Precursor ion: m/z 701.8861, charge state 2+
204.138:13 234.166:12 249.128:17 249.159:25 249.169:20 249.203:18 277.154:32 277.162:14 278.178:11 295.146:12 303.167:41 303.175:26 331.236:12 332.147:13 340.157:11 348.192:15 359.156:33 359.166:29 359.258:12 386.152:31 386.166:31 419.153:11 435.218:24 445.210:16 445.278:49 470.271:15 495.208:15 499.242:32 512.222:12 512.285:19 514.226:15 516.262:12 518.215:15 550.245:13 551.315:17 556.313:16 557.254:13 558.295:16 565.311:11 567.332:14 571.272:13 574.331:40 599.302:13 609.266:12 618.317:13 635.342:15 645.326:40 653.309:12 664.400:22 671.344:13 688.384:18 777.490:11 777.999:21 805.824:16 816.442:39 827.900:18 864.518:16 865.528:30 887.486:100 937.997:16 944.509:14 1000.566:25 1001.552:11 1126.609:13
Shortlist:
- YIFDSILSIFGK (90%)
PTMs: none | Calculated monoisotopic mass: 1401.7544 Da | Error: +2.3 ppm | Explained intensity: 11% | Bonds covered: 6 of 11 | Measured neutral mass: 1401.758 Da
Matched peaks: y2 at 204.138, y5 at 551.315, y6 at 664.400, y7 at 777.490, y8 at 864.518, y10 at 1126.609, b2 at 277.154, a2 at 249.159

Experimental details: Protein digestion was performed with trypsin. The instrument in this experiment was timsTOF Pro.